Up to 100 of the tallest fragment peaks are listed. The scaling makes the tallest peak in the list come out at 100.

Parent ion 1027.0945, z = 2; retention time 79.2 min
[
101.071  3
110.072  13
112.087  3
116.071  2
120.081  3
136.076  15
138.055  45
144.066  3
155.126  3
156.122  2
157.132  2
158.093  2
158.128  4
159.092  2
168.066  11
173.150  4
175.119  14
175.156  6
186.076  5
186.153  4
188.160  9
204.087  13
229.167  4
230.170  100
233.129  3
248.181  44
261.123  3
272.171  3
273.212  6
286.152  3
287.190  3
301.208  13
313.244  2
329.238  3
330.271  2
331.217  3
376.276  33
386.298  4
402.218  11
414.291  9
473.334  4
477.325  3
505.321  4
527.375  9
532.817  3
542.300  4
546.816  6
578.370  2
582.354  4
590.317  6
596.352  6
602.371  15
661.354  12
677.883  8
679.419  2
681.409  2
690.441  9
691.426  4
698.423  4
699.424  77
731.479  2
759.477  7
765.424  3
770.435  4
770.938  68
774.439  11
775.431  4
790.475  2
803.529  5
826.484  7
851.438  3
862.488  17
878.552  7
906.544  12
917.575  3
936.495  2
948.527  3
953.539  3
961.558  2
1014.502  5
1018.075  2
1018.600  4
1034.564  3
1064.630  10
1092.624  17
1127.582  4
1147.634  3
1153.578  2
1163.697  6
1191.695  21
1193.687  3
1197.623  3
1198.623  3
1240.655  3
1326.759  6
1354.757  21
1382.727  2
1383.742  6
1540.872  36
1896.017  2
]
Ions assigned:
- y1 +K[TMT6plex], 376.276
- y2 +E, 505.321
- y3 +P, 602.371
- y4 +P, 699.424
- y5 +Y, 862.488
- y6 +V, 961.558
- y7 +W, 1147.634
- y9^2 +K[TMT6plex]F, 826.484
- b1 +[TMT6plex]-G, 287.190
- b2 +D, 402.218
- b3 +K[TMT6plex], 759.477
- b4 +F, 906.544
- b5 +W, 1092.624
- b5^2, 546.816
- b6 +V, 1191.695
- b6^2, 596.352
- b7 +Y, 1354.757
- b7^2, 677.883
- y4-H2O, 681.409
- a3, 731.479
- a4, 878.552
- a5, 1064.630
- a6, 1163.697
- a7, 1326.759
- Imm-F, 120.081
- Imm-Y, 136.076
- Imm-W, 159.092
- tag ion, 230.170
Interpretation: [TMT6plex]-GDK[TMT6plex]FWVYPPEK[TMT6plex] (confidence 99%)
PTMs: a TMT 6/10/11-plex tag on the N-terminus, a TMT 6/10/11-plex tag on K3 and a TMT 6/10/11-plex tag on K11
Precursor mass error: +4.5 ppm
From protein: Hemopexin (HPX, Q3SZV7)
Protein positions: 115-125
Neutral mass: 2052.174 Da
Residues whose order the peaks leave open: none

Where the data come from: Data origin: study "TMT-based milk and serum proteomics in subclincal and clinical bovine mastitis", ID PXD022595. The sample was sourced from Bos taurus. Proteolytic enzyme: trypsin. Note that the instrument was Q Exactive.